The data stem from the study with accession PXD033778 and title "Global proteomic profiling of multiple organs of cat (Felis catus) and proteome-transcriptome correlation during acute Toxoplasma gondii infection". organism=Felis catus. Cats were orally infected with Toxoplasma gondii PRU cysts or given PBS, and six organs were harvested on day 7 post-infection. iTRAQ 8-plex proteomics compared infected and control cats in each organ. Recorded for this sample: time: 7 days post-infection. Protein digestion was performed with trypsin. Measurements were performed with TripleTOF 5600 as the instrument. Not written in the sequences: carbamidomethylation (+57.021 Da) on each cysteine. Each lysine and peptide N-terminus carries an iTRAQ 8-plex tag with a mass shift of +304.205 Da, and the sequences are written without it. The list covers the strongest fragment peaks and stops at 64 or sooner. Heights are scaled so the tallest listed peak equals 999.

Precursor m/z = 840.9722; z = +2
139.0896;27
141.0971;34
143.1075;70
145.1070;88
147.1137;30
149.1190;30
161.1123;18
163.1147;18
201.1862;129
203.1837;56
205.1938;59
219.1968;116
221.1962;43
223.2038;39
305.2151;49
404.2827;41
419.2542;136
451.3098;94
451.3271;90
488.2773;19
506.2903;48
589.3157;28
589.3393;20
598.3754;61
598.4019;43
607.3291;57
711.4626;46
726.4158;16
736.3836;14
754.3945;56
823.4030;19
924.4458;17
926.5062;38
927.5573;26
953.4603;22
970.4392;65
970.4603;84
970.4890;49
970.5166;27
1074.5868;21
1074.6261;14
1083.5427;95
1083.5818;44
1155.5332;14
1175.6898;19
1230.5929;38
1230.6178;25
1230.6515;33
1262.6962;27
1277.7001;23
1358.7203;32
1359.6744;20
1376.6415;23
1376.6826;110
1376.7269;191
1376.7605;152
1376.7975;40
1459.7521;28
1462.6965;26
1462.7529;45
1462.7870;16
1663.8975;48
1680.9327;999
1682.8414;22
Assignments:
451.3098,y1
598.3754,y2
711.4626,y3
927.5573,y5
1074.6261,y6
1262.6962,y8
419.2542,b1
506.2903,b2
607.3291,b3
754.3945,b4
970.4890,b6
1083.5818,b7
1230.6178,b8
488.2773,b2-H2O
589.3157,b3-H2O
736.3836,b4-H2O
953.4603,b6-NH3
1680.9327,p
Top hit: NSTFSEIFK
Posterior probability: 99%
Close rivals: none found
PTMs: only the fixed ones; Elemental formula: C63[13C]14H121N17[15N]2O22; Error: -2.7 ppm; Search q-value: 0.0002; From protein: Transketolase (TKT, A0ABI7YVR3); Observed mass: 1679.930 Da; Order not fixed by the main ion series: S5-E6